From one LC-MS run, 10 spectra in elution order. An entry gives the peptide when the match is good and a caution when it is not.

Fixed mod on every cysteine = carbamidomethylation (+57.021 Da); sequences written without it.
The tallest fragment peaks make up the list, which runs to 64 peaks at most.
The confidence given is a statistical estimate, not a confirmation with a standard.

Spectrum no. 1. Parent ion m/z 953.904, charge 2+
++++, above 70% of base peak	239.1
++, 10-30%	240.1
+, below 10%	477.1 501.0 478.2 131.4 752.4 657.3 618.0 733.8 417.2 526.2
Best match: THTTKMENEECNEQR, 60%; another sequence or form, 40%
Identified fragments: 239.1 [b2+]

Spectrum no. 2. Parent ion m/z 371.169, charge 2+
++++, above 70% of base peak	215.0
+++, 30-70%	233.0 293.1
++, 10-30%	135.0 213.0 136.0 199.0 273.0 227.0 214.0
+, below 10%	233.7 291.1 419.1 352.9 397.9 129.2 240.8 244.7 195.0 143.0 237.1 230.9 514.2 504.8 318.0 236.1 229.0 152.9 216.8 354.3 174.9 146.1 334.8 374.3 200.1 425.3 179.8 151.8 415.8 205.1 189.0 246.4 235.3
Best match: unidentified

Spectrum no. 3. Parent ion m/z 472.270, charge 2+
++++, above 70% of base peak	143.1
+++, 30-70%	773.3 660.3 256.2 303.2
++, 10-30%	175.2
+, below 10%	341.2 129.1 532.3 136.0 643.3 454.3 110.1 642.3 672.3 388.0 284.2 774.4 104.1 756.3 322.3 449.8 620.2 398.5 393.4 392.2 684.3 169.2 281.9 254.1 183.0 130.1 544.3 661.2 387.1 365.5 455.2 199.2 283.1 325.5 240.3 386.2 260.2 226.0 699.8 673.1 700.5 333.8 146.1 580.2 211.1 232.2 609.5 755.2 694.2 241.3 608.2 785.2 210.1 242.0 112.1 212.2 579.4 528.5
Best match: AATGVPSGKR, 60%; another sequence or form, 40%
Identified fragments: 143.1 [b2+], 175.2 [y1+], 226.0 [b3-H2O+], 303.2 [y2+], 544.3 [y5+], 643.3 [y6+]

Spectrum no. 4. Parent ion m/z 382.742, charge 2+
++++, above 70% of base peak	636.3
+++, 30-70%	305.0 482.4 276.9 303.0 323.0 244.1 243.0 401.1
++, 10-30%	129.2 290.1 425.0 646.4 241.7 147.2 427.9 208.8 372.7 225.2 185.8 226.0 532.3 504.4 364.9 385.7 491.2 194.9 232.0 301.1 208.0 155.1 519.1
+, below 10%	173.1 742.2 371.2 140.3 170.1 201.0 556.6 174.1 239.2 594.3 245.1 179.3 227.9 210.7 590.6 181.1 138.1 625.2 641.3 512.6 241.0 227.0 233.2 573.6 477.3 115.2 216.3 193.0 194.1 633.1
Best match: KGPPPIR, 85%; another sequence or form, 15%
Mods: none
Backbone bonds with an ion: 3 of 6
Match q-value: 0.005
Stretches of unproven order: G2-P3, I6-R7
Identified fragments: 241.7 [y4++], 477.3 [b5+], 482.4 [y4+], 636.3 [y6+]

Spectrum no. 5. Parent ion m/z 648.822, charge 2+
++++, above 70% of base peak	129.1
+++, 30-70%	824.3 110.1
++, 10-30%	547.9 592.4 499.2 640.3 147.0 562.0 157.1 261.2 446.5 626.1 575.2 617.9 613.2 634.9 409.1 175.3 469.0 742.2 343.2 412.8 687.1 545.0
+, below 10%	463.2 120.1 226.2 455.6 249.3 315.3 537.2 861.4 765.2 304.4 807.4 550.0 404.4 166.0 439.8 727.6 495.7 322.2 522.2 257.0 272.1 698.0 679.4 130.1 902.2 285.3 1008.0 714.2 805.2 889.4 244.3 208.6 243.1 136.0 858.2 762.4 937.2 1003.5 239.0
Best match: unidentified

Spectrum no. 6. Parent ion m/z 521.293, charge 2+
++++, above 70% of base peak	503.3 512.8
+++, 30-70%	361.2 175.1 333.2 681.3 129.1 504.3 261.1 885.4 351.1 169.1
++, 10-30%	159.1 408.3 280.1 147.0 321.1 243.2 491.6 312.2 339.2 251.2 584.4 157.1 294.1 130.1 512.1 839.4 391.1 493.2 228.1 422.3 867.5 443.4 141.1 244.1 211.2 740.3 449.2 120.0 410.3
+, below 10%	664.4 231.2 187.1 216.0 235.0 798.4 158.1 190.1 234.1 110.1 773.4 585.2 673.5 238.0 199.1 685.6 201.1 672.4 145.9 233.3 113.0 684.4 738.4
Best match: RSLGLGPGER, 80%; another sequence or form, 20%
Identified fragments: 129.1 [a1+], 157.1 [y1-H2O+], 175.1 [y1+], 339.2 [b3-H2O+], 361.2 [y3+], 443.4 [y9++], 512.8 [precursor-H2O++], 584.4 [b6+], 585.2 [b6+ 13C], 664.4 [b7-NH3+], 681.3 [b7+], 685.6 [y7+], 738.4 [b8+], 798.4 [y8+], 867.5 [b9+], 885.4 [y9+]

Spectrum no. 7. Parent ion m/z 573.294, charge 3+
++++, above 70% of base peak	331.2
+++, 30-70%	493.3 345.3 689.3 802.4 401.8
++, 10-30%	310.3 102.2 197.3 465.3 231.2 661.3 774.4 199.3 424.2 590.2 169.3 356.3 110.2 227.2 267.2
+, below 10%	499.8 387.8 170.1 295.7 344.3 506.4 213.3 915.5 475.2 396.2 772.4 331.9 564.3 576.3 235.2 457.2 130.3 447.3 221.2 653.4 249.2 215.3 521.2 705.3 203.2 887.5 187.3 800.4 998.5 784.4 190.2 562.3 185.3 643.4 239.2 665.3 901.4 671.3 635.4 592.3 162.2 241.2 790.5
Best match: no reliable match

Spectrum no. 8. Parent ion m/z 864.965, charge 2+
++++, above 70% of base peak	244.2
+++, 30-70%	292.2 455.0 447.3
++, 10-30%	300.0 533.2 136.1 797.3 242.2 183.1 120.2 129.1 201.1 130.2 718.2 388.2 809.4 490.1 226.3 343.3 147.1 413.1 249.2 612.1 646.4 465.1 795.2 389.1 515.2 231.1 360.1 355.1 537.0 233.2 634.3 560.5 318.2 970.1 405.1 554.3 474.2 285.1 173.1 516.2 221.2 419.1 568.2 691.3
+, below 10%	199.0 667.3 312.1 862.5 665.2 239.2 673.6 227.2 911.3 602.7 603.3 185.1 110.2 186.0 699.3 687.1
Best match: LSETFLQIYQYVPK, 95%
Mods: none
Backbone bonds with an ion: 6 of 13
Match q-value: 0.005
Stretches of unproven order: L1-S2, E3-I8, Q10-Y11
Identified fragments: 120.2 [immonium F], 129.1 [y1-H2O+], 136.1 [immonium Y], 147.1 [y1+], 173.1 [a2+], 183.1 [b2-H2O+], 201.1 [b2+], 244.2 [y2+], 312.1 [b3-H2O+], 343.3 [y3+], 413.1 [b4-H2O+], 634.3 [y5+], 797.3 [y6+]

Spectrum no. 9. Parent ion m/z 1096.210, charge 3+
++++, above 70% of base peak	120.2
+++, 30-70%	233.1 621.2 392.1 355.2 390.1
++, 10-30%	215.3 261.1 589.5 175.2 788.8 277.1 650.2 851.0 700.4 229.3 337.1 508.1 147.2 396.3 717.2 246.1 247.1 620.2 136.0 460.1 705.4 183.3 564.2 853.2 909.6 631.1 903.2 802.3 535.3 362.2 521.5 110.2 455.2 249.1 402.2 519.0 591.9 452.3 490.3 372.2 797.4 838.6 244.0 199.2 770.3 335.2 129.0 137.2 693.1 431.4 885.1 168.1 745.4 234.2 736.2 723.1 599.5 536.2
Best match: not identified

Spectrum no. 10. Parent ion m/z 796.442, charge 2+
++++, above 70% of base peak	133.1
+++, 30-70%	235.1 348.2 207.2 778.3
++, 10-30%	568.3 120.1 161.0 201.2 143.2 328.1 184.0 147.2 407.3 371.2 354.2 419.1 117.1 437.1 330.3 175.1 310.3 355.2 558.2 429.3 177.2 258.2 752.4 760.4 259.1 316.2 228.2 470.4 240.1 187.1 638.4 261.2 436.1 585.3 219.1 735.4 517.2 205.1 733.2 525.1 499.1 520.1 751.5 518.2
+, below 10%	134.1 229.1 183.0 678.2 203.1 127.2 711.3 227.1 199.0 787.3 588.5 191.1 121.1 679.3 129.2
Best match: no confident match

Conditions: Digestion protease: trypsin. MS instrument: Orbitrap Fusion Lumos. Fragments were measured at unit resolution, so match them within 0.5 m/z.